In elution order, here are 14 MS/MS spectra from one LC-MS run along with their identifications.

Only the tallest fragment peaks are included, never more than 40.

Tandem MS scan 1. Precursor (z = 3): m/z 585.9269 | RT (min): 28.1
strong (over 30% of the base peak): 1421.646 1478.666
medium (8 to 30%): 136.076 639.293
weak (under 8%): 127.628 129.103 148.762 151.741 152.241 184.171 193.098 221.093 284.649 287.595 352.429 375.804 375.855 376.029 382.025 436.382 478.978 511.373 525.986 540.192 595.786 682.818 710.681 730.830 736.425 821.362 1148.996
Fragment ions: y(11)(2+) = 595.786, y(12)(2+) = 639.293, y(13)(2+) = 682.818, y(14) = 1421.646, y(15) = 1478.666, y(16)(2+) = 821.362, y(15)-H2O(2+) = 730.830, internal GY-CO = 193.098, internal GY = 221.093, imm Y = 136.076
Putative peptide: GGYGGSSSSSSYGSGRRF (90%)
Precursor error: -1.1 ppm
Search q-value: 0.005

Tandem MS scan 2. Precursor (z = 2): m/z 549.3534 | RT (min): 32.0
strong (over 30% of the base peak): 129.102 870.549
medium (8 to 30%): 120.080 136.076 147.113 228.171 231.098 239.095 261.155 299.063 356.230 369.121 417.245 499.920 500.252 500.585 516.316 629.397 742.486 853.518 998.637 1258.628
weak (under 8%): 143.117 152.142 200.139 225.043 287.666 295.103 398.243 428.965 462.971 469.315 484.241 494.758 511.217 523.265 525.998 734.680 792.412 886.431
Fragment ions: y(1) = 147.113, y(2) = 261.155, y(4) = 417.245, y(5) = 516.316, y(6) = 629.397, y(7) = 742.486, y(8) = 870.549, y(9) = 998.637, b(2) = 228.171, b(3) = 356.230, b(4) = 469.315, y(1)-H2O = 129.102, y(8)-NH3 = 853.518
Putative peptide: VKQLIVGVNK (99%)
Precursor error: -4.2 ppm
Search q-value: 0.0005

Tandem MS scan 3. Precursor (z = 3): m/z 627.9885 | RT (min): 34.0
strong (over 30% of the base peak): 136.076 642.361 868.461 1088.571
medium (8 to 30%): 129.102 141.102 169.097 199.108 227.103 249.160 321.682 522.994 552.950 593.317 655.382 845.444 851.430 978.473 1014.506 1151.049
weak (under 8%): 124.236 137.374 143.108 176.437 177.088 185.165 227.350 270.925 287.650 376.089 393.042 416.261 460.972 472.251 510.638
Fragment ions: y(3) = 416.261, y(5) = 642.361, y(5)(2+) = 321.682, y(7) = 868.461, b(6) = 655.382, b(9) = 1014.506, y(7)-NH3 = 851.430, internal EP-CO = 199.108, internal EP = 227.103
Putative peptide: KVEQAVETEPEPELRQ (90%)
Precursor error: -2.3 ppm
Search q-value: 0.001

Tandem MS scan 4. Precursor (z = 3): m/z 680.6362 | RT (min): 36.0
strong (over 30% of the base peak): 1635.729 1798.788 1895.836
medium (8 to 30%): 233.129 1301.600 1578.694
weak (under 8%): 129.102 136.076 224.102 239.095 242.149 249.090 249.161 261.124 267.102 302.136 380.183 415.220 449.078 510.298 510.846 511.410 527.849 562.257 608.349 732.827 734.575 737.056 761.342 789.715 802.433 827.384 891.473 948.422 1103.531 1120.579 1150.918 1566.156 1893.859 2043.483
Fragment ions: y(14) = 1301.600, y(15)(2+) = 732.827, y(16)(2+) = 761.342, y(17) = 1578.694, y(18) = 1635.729, y(19) = 1798.788, y(20) = 1895.836, y(20)(2+) = 948.422, b(3)-H2O = 224.102, internal PY-CO = 233.129, internal PY = 261.124, imm Y = 136.076
Putative peptide: GSPYGGGYGSGGGSGGYGSRRF (90%)
Precursor error: -0.7 ppm
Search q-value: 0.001

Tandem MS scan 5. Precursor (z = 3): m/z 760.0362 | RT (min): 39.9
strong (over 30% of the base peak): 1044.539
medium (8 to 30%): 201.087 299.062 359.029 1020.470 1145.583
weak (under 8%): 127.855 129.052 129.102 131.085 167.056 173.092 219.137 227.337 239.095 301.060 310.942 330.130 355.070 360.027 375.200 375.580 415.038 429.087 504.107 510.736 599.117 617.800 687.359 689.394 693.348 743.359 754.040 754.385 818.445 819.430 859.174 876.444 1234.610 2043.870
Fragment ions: y(6) = 689.394, y(7) = 818.445, y(9) = 1044.539, y(10) = 1145.583, y(18)(3+) = 693.348, b(2) = 201.087, b(3) = 330.130, b(9) = 1020.470, b(9)(2+) = 510.736, b(11) = 1234.610, b(11)(2+) = 617.800, a(2) = 173.092, prec-H2O(3+) = 754.040
Putative peptide: AEEAKTFDQLTPEESKERLG (90%)
Precursor error: -11.3 ppm
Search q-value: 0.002

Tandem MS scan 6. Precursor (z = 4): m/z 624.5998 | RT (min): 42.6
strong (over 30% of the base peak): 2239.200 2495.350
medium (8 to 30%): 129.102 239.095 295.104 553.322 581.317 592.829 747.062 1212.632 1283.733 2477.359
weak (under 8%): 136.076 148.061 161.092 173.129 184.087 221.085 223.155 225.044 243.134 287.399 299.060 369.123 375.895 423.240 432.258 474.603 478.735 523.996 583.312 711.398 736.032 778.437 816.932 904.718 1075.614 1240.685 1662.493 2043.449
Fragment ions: y(1) = 148.061, y(7)(2+) = 423.240, y(11) = 1283.733, y(14)(2+) = 816.932, y(19) = 2239.200, y(19)(3+) = 747.062, b(2)(2+) = 129.102, b(7)(2+) = 432.258, b(10) = 1212.632
Putative peptide: KKHLEINPDHPIVETLRQKAE (90%)
Precursor error: +1.8 ppm
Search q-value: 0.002

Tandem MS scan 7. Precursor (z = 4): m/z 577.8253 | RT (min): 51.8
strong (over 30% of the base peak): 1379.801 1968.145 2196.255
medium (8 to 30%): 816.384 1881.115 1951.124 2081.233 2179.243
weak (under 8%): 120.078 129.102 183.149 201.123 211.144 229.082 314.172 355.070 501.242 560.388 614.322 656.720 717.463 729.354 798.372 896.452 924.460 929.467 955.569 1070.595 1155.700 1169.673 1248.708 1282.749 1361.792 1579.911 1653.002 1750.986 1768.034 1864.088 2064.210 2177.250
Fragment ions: y(6) = 717.463, y(8) = 955.569, y(9) = 1070.595, y(10) = 1169.673, y(11) = 1282.749, y(12) = 1379.801, y(14) = 1579.911, b(4) = 501.242, b(5) = 614.322, b(6) = 729.354, b(7) = 816.384, b(8) = 929.467, y(12)-H2O = 1361.792, b(7)-H2O = 798.372
Putative peptide: RETNLDSLPLVDTHSKRTLL (99%)
Precursor error: +7.5 ppm
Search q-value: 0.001

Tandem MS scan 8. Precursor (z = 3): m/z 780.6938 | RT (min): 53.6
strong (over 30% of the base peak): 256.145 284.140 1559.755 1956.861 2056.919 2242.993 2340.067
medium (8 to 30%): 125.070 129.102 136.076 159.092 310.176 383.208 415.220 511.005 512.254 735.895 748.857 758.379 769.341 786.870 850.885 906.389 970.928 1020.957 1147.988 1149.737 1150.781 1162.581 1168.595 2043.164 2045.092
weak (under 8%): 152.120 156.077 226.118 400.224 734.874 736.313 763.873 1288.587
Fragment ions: y(2) = 310.176, y(9) = 1288.587, y(13)(2+) = 850.885, y(16) = 2056.919, y(17) = 2242.993, b(2) = 284.140, b(3) = 383.208, b(4) = 512.254, b(6) = 769.341, y(11)-H2O(2+) = 748.857, y(15)-NH3(2+) = 970.928, b(8)-NH3 = 906.389, a(2) = 256.145, prec = 2340.067, imm Y = 136.076, imm W = 159.092
Putative peptide: PWVEQEGPEYWDRETQKY (90%)
Precursor error: +4.3 ppm
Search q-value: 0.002

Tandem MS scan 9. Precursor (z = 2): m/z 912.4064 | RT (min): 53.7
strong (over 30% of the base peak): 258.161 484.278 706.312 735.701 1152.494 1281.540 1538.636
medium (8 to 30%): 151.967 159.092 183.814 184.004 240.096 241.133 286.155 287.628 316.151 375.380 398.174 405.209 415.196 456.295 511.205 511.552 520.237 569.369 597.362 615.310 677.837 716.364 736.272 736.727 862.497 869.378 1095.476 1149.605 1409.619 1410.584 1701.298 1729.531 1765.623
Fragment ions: y(3) = 405.209, y(4) = 520.237, y(5) = 706.312, y(6) = 869.378, y(8) = 1095.476, y(9) = 1152.494, y(10) = 1281.540, y(12) = 1538.636, b(2) = 286.155, b(3) = 415.196, a(2) = 258.161, imm W = 159.092
Putative peptide: WVEQEGPEYWDRET (99%)
Precursor error: +10.1 ppm
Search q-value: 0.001

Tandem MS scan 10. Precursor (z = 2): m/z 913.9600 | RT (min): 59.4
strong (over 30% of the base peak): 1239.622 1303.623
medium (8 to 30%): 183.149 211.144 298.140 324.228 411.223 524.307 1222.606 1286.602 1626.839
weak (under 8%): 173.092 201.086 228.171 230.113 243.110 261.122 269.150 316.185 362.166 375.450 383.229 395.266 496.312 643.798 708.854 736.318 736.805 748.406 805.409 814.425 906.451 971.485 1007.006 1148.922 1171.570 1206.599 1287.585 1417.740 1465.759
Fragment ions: y(2) = 261.122, y(3) = 362.166, y(7) = 906.451, y(10) = 1303.623, y(11)(2+) = 708.854, y(13) = 1626.839, b(2) = 201.086, b(3) = 298.140, b(4) = 411.223, b(5) = 524.307, b(12) = 1465.759, y(2)-H2O = 243.110, y(10)-CH4SO = 1239.622, y(10)-NH3 = 1286.602, y(10)-NH3(2+) = 643.798, y(13)-NH3(2+) = 805.409, b(10)-H2O = 1206.599, a(2) = 173.092, a(4) = 383.229, a(5) = 496.312, internal PL-CO = 183.149, internal PL = 211.144, internal QT = 230.113, internal PLL = 324.228
Putative peptide: AEPLLPWNRM(+15.99)LQTQN (99%)
Precursor error: -5.0 ppm
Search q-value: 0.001

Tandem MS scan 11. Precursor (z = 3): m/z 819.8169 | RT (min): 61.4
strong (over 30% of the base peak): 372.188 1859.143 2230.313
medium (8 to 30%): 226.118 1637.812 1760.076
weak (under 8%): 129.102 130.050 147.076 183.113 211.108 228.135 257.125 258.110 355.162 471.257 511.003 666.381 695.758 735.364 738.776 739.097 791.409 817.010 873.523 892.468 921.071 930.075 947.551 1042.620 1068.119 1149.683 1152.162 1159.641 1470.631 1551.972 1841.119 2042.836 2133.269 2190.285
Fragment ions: y(1) = 147.076, y(3) = 372.188, y(4) = 471.257, y(20) = 2133.269, y(21) = 2230.313, b(2) = 228.135, b(17)(2+) = 873.523, b(18) = 1859.143, b(18)(2+) = 930.075, y(1)-NH3 = 130.050, y(2)-H2O = 257.125, y(2)-NH3 = 258.110, y(3)-NH3 = 355.162, b(2)-NH3 = 211.108, b(18)-H2O = 1841.119, b(18)-H2O(2+) = 921.071, internal PQ = 226.118
Putative peptide: INPPIGTVTPALKLTKTIQVPQQ (90%)
Precursor error: -3.2 ppm
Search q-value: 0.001

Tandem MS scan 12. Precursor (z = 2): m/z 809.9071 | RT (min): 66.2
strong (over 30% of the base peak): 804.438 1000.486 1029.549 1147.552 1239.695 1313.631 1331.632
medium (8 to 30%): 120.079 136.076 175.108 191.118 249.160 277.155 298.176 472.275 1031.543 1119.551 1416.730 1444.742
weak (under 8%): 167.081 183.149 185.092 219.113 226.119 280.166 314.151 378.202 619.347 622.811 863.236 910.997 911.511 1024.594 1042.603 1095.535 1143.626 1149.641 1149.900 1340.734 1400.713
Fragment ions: y(2) = 175.108, y(5) = 472.275, y(6) = 619.347, y(10) = 1042.603, y(14) = 1400.713, b(2) = 219.113, b(10) = 1000.486, b(11) = 1147.552, b(12)(2+) = 622.811, b(13) = 1331.632, b(14) = 1444.742, y(10)-H2O = 1024.594, b(13)-H2O = 1313.631, a(2) = 191.118, a(11) = 1119.551, a(14) = 1416.730, internal PS-H2O = 167.081, internal PS = 185.092, internal PSI-H2O = 280.166, internal PSI = 298.176, imm F = 120.079
Putative peptide: FAGDDAPRAVFPSIVG (90%)
Precursor error: -9.5 ppm
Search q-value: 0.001

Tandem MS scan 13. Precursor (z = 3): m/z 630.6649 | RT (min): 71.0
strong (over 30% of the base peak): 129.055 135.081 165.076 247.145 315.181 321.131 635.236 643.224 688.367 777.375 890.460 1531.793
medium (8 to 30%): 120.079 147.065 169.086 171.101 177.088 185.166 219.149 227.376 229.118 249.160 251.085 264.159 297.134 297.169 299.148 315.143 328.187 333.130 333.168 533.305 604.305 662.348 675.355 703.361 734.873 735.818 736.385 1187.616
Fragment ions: y(2) = 177.088, y(5) = 533.305, y(6) = 662.348, y(7) = 777.375, y(8) = 890.460, b(2) = 247.145, b(6) = 703.361, a(2) = 219.149, internal RTG-H2O = 297.169, internal RTG = 315.181, internal VDL = 328.187, imm F = 120.079
Putative peptide: VFVDLEPTVIDEVRTGT (90%)
Precursor error: -2.8 ppm
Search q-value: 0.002

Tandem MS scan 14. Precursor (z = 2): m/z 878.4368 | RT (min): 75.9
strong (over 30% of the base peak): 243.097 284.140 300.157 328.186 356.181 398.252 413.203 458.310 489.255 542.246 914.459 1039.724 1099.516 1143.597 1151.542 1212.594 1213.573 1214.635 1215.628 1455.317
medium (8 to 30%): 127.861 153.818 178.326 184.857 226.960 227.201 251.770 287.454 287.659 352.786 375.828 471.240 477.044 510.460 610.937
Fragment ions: y(4) = 458.310, y(10) = 1143.597, y(11) = 1214.635, b(2) = 243.097, b(3) = 356.181, b(4) = 413.203, b(5) = 542.246, a(3) = 328.186, internal ELG = 300.157, internal LQR = 398.252, y(11) M+1 = 1215.628
Putative peptide: (+42.01)-AELGEADEAELQRLVA (90%)
Precursor error: -5.5 ppm
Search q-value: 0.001

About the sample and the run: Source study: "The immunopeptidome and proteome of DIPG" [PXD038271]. Source species: Homo sapiens. Immunopeptidomics of patient-derived diffuse intrinsic pontine glioma (DIPG) cell lines to find HLA class I-presented peptide targets for immunotherapy. Four HLA-A*02:01-positive cell lines were lysed and HLA complexes captured sequentially, first with the anti-HLA-A2 antibody BB7.2, then with the pan class I antibody W6/32, giving one run per antibody per line. The sample: strain: SU-DIPG35; material: cultured cells; health: diffuse intrinsic pontine glioma; medium: tumor stem medium; extract: HLA-A2 peptide pull-down (BB7.2); method: Q Exactive Plus, nanoLC-MS/MS DDA. The samples were not digested with a protease.